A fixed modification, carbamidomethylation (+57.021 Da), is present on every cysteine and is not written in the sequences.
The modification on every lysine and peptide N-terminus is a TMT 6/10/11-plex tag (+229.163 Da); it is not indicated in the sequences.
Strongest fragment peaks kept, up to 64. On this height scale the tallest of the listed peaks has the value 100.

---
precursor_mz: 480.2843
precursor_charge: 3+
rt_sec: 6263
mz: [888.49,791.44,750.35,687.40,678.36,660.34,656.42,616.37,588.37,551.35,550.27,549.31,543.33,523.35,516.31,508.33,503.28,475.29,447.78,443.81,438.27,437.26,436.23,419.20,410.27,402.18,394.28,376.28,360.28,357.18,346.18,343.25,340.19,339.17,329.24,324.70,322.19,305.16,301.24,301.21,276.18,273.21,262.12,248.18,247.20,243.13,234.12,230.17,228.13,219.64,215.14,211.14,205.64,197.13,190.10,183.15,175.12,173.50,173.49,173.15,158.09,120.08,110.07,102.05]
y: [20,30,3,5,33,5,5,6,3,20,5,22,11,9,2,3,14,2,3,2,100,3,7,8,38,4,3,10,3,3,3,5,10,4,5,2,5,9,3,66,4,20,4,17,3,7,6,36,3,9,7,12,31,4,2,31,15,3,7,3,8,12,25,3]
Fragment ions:
b2	438.27
b1	301.21
a2	410.27
tag ion	230.17
y5	678.36
internal-LP-CO	183.15
y6	791.44
imm H	110.07
y4	549.31
y7	888.49
b3	551.35
a1	273.21
y1	175.12
imm F	120.08
internal-LP	211.14
internal-PLE	340.19
b2++	219.64
y2-NH3	305.16
a3	523.35
y3-NH3	419.20
y1-NH3	158.09
internal-LE	243.13
y3	436.23
internal-LE-CO	215.14
internal-NF-CO	234.12
y5-H2O	660.34
y2	322.19
internal-NF	262.12
internal-EIN-H2O	339.17
b3++	276.18
internal-EIN	357.18
internal-IN	228.13
imm E	102.05
b4++	324.70
What it could be:
1) AHLPLEINFR (firm)
Mods: only the fixed ones; Chemical formula: C64[13C]4H108N17[15N]O16; Matched intensity: 77%; Stretches of unproven order: none

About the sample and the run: Sample organism: Sus scrofa domesticus. Experimental condition: strain: Large White; material: myocardial tissue. Peptides were produced with trypsin as the protease. The mass spectrometer used was Orbitrap Fusion, with HCD as the fragmentation method.